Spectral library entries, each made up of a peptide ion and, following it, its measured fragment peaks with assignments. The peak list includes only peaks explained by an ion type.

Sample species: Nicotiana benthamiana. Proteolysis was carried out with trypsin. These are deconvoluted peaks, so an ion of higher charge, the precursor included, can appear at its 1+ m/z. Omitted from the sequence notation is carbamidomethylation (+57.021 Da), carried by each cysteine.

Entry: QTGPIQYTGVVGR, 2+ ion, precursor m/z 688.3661
<pre>
#1 101.071;132 [a1+]
#2 136.076;224 [immonium Y]
#3 158.092;291 [y1-NH3+]
#4 175.119;456 [y1+]
#5 212.103;194 [b2-H2O+]
#6 230.113;260 [b2+]
#7 232.140;175 [y2+]
#8 480.245;206 [b5-NH3+]
#9 487.300;250 [y5+]
#10 588.345;477 [y6+]
#11 733.392;132 [y7-H2O+]
#12 751.409;910 [y7+]
#13 862.441;238 [y8-NH3+]
#14 879.467;999 [y8+]
#15 1089.602;242 [y10+]
#16 1146.625;799 [y11+]
</pre>
Confidence: 90%

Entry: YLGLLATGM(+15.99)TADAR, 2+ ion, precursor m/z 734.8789
<pre>
#1 136.076;669 [immonium Y]
#2 143.118;69 [internal LG-CO]
#3 171.113;152 [internal LG]
#4 175.119;215 [y1+]
#5 246.156;265 [y2+]
#6 249.160;501 [a2+]
#7 277.155;370 [b2+]
#8 284.197;227 [internal LGL]
#9 334.176;702 [b3+]
#10 355.234;65 [internal GLLA]
#11 419.265;321 [a4+]
#12 447.260;251 [b4+]
#13 673.326;137 [y7-CH4SO+]
#14 737.323;331 [y7+]
#15 774.374;241 [y8-CH4SO+]
#16 838.372;570 [y8+]
#17 845.410;387 [y9-CH4SO+]
#18 909.407;999 [y9+]
#19 958.494;325 [y10-CH4SO+]
#20 1004.487;97 [y10-H2O+]
#21 1022.491;652 [y10+]
#22 1128.603;196 [y12-CH4SO+]
#23 1192.599;458 [y12+]
</pre>
Confidence: 99%